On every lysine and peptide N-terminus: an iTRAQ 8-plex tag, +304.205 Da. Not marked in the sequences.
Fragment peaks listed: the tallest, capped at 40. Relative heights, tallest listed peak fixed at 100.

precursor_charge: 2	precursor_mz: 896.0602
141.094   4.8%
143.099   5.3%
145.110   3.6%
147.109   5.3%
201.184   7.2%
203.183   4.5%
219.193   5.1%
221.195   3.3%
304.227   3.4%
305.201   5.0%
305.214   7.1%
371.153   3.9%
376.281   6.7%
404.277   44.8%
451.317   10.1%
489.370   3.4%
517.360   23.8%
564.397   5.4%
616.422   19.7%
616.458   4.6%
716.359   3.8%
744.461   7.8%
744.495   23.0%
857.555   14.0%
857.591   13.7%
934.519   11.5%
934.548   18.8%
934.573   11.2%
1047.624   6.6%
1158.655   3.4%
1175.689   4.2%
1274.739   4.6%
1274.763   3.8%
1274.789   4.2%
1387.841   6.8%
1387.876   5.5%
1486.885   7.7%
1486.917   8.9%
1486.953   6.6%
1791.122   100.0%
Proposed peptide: VIVQLPSGELK 0.99
Molecular formula: C68[13C]14H143N19[15N]2O22
Bonds covered: 7 of 10
From protein: Large ribosomal subunit protein uL2 (rpl2p, A0A097QTF8)
Position in protein: 139-149
Order not shown by the fragments: P6-E9
Assignments:
451.32 y1+
564.40 y2+
934.55 y6+
1047.62 y7+
1175.69 y8+
1274.76 y9+
1387.84 y10+
404.28 b1+
517.36 b2+
616.42 b3+
744.50 b4+
857.59 b5+
1158.66 y8-NH3+
376.28 a1+
489.37 a2+
1791.12 prec+
371.15 internal-PSGE
305.21 cleaved tag

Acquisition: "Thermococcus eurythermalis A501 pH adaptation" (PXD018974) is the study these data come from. Species: Thermococcus eurythermalis. Cells lysed in urea/thiourea/CHAPS buffer, reduced, alkylated and acetone-precipitated; trypsin digest; 8-plex iTRAQ labelling; SCX fractionation into 20 fractions; nano-LC C18 reversed-phase, TripleTOF 5600, IDA positive mode. The sample: strain: A501; material: cells; medium: Thermococcales rich medium; time: mid-exponential phase; mixed conditions: pH 4, pH 7 (control), pH 9; genome: CP008887-CP008888. Proteolytic enzyme: trypsin. The instrument in this experiment was TripleTOF 5600.